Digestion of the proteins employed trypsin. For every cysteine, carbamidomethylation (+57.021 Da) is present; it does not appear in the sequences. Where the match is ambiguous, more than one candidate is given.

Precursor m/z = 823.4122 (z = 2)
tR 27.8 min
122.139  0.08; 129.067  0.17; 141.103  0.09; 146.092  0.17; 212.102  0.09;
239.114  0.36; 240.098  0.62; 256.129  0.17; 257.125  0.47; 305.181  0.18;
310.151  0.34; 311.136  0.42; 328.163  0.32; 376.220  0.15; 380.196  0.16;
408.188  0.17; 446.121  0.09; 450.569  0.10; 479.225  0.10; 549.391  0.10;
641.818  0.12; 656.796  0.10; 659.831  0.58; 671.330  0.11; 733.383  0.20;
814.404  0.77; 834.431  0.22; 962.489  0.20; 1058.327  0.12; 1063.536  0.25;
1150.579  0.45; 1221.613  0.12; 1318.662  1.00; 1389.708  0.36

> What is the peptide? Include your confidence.
QQAPASTQTTQQASAK (99%)

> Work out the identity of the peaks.
- 1318.662: y13
- 814.404: parent-H2O 2+
- 240.098: b2-NH3
- 659.831: y13 2+
- 257.125: b2
- 1150.579: y11
- 311.136: b3-NH3
- 1389.708: y14
- 239.114: b2-H2O
- 310.151: b3-H2O
- 328.163: b3
- 1063.536: y10
- 834.431: y8
- 733.383: y7
- 962.489: y9
- 305.181: y3
- 256.129: int. PAS
- 408.188: b4-NH3
- 376.220: y4
- 1221.613: y12
- 479.225: b5-NH3

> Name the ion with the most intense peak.
m/z 1318.662 is due to y13, that is, the last 13 residues (PASTQTTQQASAK), charge 1+.

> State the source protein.
Dihydrolipoyllysine-residue succinyltransferase component of 2-oxoglutarate dehydrogenase complex (odhB_1, A0A7Z1A1K6), residues 163 to 178 (shared; other genes: 2).

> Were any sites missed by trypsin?
Missed sites: 0.